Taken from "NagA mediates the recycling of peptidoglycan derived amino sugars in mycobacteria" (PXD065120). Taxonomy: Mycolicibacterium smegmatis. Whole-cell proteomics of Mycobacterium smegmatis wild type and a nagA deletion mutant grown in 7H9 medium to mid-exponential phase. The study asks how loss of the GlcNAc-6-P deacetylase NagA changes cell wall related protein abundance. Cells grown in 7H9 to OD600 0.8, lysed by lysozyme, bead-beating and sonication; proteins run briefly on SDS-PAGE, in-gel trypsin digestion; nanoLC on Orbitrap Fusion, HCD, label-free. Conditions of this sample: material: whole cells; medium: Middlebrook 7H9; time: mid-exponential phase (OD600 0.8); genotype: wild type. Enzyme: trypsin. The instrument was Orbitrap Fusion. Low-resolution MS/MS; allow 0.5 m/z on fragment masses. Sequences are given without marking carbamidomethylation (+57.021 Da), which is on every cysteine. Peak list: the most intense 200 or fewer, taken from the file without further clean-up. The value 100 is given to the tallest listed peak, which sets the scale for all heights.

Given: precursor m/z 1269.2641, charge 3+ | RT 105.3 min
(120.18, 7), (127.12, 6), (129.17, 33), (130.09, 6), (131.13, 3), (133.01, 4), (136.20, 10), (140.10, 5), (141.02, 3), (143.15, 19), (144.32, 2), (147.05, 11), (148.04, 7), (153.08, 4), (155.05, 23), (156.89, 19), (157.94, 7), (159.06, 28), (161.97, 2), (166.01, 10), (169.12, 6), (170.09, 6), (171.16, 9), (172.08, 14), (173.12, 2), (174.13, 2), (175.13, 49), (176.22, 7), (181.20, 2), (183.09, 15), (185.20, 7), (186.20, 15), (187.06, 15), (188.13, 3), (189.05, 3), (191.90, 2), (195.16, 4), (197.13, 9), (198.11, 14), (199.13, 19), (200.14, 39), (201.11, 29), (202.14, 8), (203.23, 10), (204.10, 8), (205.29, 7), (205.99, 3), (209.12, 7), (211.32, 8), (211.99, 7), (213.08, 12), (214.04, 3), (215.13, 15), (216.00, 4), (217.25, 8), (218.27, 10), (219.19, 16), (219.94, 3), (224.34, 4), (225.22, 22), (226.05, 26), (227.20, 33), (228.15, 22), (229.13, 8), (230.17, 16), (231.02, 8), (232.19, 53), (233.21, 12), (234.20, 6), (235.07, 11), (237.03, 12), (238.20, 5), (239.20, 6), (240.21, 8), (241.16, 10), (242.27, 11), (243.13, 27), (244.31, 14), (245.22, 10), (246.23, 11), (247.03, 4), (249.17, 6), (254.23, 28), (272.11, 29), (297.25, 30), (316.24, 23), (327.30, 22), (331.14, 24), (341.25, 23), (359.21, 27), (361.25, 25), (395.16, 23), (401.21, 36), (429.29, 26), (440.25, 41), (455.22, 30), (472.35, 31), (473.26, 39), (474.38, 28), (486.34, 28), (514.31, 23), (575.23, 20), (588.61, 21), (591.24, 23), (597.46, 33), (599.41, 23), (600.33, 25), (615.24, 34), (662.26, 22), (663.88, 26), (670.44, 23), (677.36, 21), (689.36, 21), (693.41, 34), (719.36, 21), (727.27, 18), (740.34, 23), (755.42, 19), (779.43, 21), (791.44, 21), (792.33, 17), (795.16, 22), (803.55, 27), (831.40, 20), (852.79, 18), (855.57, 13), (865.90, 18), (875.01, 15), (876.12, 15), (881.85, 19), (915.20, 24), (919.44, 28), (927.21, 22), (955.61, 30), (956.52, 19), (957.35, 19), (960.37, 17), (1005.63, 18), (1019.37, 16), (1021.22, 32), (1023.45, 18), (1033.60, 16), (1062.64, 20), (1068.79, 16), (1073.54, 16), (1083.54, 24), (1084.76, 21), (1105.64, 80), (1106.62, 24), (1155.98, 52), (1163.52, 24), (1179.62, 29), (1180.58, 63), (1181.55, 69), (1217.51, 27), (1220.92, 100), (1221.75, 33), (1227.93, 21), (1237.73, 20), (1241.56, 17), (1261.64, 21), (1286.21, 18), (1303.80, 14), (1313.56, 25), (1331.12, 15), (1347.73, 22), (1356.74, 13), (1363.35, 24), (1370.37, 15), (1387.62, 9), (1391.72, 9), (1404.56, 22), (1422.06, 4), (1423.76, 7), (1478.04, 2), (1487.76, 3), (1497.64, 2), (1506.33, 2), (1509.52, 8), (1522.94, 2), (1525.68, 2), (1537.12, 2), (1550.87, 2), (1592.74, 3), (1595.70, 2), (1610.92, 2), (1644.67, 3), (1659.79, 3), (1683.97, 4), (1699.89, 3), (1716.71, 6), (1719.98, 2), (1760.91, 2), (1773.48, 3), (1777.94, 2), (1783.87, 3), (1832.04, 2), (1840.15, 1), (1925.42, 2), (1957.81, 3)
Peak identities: 120.18 [immonium F], 136.20 [immonium Y], 175.13 [y1], 215.13 [y2-NH3], 232.19 [y2], 272.11 [b3], 331.14 [y3], 401.21 [b4], 486.34 [a5], 514.31 [b5], 615.24 [b6], 740.34 [y6], 831.40 [b8], 955.61 [y8], 956.52 [y8 isotope], 1023.45 [y17++], 1033.60 [b10], 1083.54 [y9], 1180.58 [y10 or b11], 1220.92 [y22++], 1313.56 [b24++ or y23++], 1387.62 [y24++ or y12-NH3], 1644.67 [b16-H2O], 1957.81 [y16]
What it could be:
1. TGIELTESMAM[Oxidation]WPGAAVSGWYFSHPQSQYFVVGR, 70%
2. TGIELTESM[Oxidation]AMWPGAAVSGWYFSHPQSQYFVVGR, 25%
The doubt is over which residue is modified.
From protein: Methionine synthase (metH, A0QZX6)
Taxon: Mycolicibacterium smegmatis
Observed mass: 3804.770 Da